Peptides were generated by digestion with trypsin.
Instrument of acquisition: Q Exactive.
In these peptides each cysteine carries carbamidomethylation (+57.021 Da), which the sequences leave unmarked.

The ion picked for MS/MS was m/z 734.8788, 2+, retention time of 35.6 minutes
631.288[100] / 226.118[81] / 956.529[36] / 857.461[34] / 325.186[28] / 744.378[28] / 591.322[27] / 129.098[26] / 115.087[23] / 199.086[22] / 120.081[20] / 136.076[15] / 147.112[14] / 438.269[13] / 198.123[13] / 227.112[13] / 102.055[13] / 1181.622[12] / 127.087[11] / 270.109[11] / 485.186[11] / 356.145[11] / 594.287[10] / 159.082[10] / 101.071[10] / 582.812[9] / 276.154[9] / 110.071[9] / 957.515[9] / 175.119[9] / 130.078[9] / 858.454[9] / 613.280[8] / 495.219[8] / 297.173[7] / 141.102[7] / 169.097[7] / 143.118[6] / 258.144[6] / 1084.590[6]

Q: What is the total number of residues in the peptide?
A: Its length is 13 residues.

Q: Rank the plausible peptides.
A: ESAPQVLLPEEEK
Confidence: very strong, 99%
Alternatives: none found

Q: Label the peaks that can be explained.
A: y5 = 631.29, int(PQ) = 226.12, y8 = 956.53, y7 = 857.46, int(PQV) = 325.19, y6 = 744.38, y10 2+ = 591.32, y1 = 147.11, int(PQVL) = 438.27, int(PQ-CO) = 198.12, a1 = 102.06, y10 = 1181.62, b3-H2O = 270.11, int(PEEE) = 485.19, int(PEE) = 356.15, b6-H2O = 594.29, imm. Q = 101.07, y10-NH3 2+ = 582.81, y2 = 276.15, y5-H2O = 613.28, b5-H2O = 495.22, int(AP-CO) = 141.10, int(AP) = 169.10, y2-H2O = 258.14, y9 = 1084.59

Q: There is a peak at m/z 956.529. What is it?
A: m/z 956.529 is labelled y8, which refers to the last 8 residues (VLLPEEEK), charge 1+.

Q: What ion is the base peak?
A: mz=631.288; ion=y5; description=the last 5 residues (PEEEK), charge 1+

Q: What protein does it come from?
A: Isoform 1 of Rho guanine nucleotide exchange factor 7 (ARHGEF7, Q14155-1), residues 559 to 571; number of other genes with the same peptide: 1.